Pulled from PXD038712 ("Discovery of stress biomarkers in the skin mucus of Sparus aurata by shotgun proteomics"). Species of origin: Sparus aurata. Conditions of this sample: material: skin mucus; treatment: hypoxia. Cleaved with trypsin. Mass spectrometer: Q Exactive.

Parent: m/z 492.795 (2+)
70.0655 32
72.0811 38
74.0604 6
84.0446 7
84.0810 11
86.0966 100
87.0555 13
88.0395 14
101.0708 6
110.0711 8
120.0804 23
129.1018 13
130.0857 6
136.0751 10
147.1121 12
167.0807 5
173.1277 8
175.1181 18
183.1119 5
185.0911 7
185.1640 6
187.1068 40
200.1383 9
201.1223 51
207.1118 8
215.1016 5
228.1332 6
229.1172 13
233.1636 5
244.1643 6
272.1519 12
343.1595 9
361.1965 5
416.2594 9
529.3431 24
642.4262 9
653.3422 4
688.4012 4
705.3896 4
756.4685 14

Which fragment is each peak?
175.12 is y1 +R, 416.26 is y3 +QI, 529.34 is y4 +I, 642.43 is y5 +I, 756.47 is y6 +N, 229.12 is b2 +DL, 343.16 is b3 +N, 88.04 is a1, 201.12 is a2, 200.14 is internal LN-CO, 228.13 is internal LN, 84.04 is imm(Q-NH3), 86.10 is imm(L/I), 87.06 is imm(N), 101.07 is imm(Q)

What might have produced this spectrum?
DLNIIQIR
Match probability: 99%

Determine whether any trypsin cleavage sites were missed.
The peptide contains none.

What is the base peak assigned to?
m/z 86.0966 is identified as imm(L/I), representing the immonium ion of leucine or isoleucine.

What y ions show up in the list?
y1, y3, y4, y5 and y6.